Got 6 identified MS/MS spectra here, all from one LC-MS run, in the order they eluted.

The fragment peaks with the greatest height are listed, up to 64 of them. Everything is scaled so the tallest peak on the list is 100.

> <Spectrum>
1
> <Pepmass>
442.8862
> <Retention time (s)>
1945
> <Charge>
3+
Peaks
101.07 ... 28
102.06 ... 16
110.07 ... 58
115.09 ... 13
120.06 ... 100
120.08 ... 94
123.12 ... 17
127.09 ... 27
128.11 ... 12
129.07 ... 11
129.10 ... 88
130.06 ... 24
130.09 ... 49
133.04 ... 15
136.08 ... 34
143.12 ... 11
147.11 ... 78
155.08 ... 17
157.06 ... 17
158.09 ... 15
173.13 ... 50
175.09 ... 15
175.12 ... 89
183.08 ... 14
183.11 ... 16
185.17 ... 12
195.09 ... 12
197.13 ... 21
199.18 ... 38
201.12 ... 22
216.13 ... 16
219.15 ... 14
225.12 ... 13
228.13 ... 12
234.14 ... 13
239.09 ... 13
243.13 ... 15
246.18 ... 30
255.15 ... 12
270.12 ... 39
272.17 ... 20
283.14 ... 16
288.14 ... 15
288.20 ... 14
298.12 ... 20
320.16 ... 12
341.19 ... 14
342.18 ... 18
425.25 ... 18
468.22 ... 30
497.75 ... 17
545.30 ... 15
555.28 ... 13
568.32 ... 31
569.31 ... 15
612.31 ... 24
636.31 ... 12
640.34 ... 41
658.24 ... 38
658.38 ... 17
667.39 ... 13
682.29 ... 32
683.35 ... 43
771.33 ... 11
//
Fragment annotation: 101.07 Q immonium; 102.06 a1; 110.07 H immonium; 129.10 y1-18; 130.09 y1-17; 147.11 y1; 216.13 y2-18; 234.14 y2; 288.14 a2; 298.12 b2-18; 342.18 y7^2; 497.75 y10-17^2; 555.28 y5; 612.31 y6; 683.35 y7
Rank 1: EWQSLAGPHSSK
Estimated probability: 90%
Modifications: none; Formula: C58H87N17O19; Protein: Peroxisomal bifunctional enzyme (Ehhadh, Q9DBM2); Position in protein: 706-717; Order taken from the database: E1-L5, P8-S10

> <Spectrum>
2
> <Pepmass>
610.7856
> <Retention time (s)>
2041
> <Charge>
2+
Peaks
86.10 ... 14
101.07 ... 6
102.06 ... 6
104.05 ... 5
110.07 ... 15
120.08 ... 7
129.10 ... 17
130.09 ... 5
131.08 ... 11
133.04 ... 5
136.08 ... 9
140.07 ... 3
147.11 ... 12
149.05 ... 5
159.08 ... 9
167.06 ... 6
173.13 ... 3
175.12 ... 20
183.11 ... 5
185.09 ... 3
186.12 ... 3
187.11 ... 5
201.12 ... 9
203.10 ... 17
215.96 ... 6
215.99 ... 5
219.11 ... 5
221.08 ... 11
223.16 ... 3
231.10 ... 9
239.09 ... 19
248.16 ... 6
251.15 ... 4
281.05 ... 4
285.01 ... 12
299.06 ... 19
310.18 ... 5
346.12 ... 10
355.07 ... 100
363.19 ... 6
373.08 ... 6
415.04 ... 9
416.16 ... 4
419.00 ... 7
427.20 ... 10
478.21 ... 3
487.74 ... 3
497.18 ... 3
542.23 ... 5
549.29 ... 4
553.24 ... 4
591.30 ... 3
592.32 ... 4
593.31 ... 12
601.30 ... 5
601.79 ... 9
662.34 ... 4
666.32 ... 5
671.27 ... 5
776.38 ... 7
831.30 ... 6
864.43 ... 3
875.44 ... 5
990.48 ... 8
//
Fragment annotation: 86.10 L/I immonium; 102.06 E immonium; 129.10 y1-18; 130.09 y1-17; 147.11 y1; 203.10 a2; 231.10 b2; 346.12 b3; 363.19 y3; 478.21 y4; 591.30 y5; 662.34 y6; 776.38 y7; 875.44 y8; 990.48 y9
Rank 1: TEDVNALDSEK
Estimated probability: 99%
Modifications: none; Formula: C49H81N13O23; Protein: Serine/threonine-protein phosphatase 6 regulatory ankyrin repeat subunit B (Ankrd44, B2RXR6); Position in protein: 31-41; Order taken from the database: T1-E2, S9-E10
Apparently also in the isolation window: SAEQHLISMC[Carbamidomethyl]EDHDR, charge 3, m/z 609.93; its peaks: 159.08 b2; 175.12 y1; 427.20 y3; 542.23 y4; 553.24 b5; 666.32 b6; 671.27 y5; 831.30 y6

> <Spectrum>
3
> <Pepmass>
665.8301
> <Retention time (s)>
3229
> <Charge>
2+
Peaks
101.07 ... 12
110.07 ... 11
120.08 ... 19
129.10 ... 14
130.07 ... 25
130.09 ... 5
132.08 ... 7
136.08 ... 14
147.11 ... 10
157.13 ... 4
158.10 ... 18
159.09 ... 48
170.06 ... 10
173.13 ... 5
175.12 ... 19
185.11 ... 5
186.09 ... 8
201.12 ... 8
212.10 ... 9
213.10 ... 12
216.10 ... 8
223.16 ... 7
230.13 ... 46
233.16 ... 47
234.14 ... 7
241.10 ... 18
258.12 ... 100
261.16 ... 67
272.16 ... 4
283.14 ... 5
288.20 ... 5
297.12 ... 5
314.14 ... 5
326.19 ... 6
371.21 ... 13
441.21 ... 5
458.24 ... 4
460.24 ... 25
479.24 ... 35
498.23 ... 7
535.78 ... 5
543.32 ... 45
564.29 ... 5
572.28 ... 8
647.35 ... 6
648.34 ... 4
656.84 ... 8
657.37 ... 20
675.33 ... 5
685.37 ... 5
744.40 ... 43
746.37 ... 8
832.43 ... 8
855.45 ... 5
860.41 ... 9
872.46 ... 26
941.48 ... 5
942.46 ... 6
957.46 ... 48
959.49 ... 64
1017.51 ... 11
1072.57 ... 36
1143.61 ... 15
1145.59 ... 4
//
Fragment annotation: 101.07 Q immonium; 120.08 F immonium; 136.08 Y immonium; 175.12 y1; 186.09 b2; 297.12 b3-17; 314.14 b3; 572.28 y4; 685.37 y5; 832.43 y6; 1017.51 y8
Rank 1: NAQGQFLYAYR
Estimated probability: 90%
Modifications: none; Formula: C61H87N17O17; Protein: tRNA endonuclease ANKZF1 (Ankzf1, Q80UU1); Position in protein: 193-203; Order taken from the database: N1-A2, G4-Q5, Y8-Y10

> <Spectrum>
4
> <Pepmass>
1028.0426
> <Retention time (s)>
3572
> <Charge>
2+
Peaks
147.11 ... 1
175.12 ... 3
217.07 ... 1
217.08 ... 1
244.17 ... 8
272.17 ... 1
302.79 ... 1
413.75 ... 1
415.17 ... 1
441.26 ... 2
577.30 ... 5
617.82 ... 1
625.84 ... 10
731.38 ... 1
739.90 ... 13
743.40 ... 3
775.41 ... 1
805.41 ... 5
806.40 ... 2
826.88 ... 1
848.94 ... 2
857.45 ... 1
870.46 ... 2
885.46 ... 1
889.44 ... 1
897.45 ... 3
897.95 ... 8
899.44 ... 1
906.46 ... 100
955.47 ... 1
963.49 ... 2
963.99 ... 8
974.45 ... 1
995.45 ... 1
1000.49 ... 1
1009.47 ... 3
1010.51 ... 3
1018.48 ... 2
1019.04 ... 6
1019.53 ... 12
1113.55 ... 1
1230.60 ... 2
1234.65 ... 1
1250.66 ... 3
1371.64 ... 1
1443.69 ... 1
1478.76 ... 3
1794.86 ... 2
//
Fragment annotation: 147.11 y1; 244.17 y2; 441.26 b3; 577.30 y5; 625.84 b10^2; 731.38 b12-17^2; 739.90 b12^2; 775.41 b13^2; 805.41 y7; 848.94 b14^2; 897.45 b15-18^2; 897.95 b15-17^2; 906.46 b15^2; 1019.04 precursor-18^2; 1019.53 precursor-17^2; 1250.66 b10; 1478.76 b12
Rank 1: RQRPIHLSFDIDAFDPK
Estimated probability: 90%
Modifications: none; Formula: C93H143N27O26; Protein: Arginase-2, mitochondrial (Arg2, O08691); Position in protein: 242-258; Order taken from the database: R1-R3, P4-D10, I11-D12

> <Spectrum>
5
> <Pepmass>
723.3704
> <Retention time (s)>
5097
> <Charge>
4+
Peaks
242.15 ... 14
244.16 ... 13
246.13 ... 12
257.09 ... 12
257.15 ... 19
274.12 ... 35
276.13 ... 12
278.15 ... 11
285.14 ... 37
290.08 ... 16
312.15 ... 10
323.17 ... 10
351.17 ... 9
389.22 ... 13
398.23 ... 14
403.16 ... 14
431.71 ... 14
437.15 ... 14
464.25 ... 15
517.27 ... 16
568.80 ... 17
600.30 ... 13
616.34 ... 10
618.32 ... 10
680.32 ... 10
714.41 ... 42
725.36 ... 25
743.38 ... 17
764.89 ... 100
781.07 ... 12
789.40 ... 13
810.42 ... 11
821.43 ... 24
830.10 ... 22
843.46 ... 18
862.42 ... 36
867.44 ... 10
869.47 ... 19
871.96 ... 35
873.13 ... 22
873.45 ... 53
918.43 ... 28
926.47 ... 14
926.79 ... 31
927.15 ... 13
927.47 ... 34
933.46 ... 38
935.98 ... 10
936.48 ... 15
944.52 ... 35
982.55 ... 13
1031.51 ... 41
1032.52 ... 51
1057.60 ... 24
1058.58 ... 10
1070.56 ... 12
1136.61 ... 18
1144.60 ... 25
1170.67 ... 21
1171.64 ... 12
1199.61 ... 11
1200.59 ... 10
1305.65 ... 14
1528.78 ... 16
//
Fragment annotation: 246.13 a2; 274.12 b2; 278.15 y2; 403.16 b3; 431.71 y8^2; 437.15 internal-C[Carbamidomethyl]EF; 725.36 y7; 743.38 y22^3; 781.07 y23^3; 830.10 y24^3; 862.42 y8; 926.47 y26^3; 933.46 y9; 1032.52 y10; 1305.65 y13
Rank 1: IC[Carbamidomethyl]EFLGRPLGEEALSSVVAHSAFAAMK
Estimated probability: 90%
Modifications: carbamidomethylation on C2; Formula: C128H204N34O38S2; Protein: Sulfotransferase 2B1 (Sult2b1, O35400); Position in protein: 221-247; Order taken from the database: G6-L14, S15-V17, S21-A25, M26-K27
Apparently also in the isolation window: QFLLTNLVEVGGR, charge 2, m/z 723.41; its peaks: 276.13 b2; 389.22 b3; 517.27 y5; 616.34 y6; 843.46 y8; 944.52 y9; 1057.60 y10; 1058.58 b9

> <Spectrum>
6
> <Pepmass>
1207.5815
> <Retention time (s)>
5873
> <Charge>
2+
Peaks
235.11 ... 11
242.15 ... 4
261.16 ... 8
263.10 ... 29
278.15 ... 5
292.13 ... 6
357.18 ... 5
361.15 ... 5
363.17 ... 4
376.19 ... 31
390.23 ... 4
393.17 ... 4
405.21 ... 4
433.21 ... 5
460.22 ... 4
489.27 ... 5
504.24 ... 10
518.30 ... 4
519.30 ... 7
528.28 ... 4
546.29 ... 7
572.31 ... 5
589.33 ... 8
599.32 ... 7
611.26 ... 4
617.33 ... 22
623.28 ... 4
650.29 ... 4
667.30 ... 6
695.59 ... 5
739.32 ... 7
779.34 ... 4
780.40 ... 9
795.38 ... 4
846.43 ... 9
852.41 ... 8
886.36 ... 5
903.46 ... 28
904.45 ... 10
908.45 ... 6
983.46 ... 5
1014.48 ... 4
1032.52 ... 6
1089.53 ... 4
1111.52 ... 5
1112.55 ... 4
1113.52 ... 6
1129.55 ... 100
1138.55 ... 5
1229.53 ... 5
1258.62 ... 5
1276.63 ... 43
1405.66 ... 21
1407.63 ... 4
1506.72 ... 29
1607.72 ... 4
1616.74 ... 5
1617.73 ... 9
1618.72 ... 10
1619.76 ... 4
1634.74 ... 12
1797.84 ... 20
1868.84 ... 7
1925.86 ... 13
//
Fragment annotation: 235.11 a2; 242.15 internal-QL; 261.16 internal-FL; 263.10 b2; 278.15 y2; 292.13 internal-YQ; 363.17 internal-AYQ; 376.19 b3; 393.17 internal-YQT; 405.21 internal-LGAY; 489.27 b4; 518.30 a5; 519.30 y4; 528.28 b5-18; 546.29 b5; 589.33 a6; 599.32 b6-18; 611.26 internal-PEGPTE; 617.33 b6; 780.40 b7; 846.43 y7; 903.46 y8; 908.45 b8; 1014.48 y9-18; 1032.52 y9; 1112.55 y10-17; 1129.55 y10; 1138.55 b10; 1258.62 y11-18; 1276.63 y11; 1405.66 y12; 1506.72 y13; 1616.74 y14-18; 1617.73 y14-17; 1618.72 y14-17 iso1; 1797.84 y15; 1925.86 y17
Rank 1: DFLLGAYQTEFPEGPTEQLMK
Estimated probability: 99%
Modifications: none; Formula: C110H164N24O35S; Protein: Bifunctional epoxide hydrolase 2 (Ephx2, P34914); Position in protein: 35-55; Order taken from the database: D1-F2, P15-E17, Q18-L19, M20-K21

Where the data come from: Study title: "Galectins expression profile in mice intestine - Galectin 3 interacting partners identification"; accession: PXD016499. Sample species: Mus musculus. Experimental condition: strain: C57BL/6; material: jejunum enterocytes. Proteolysis was carried out with trypsin. The method of fragmentation was HCD.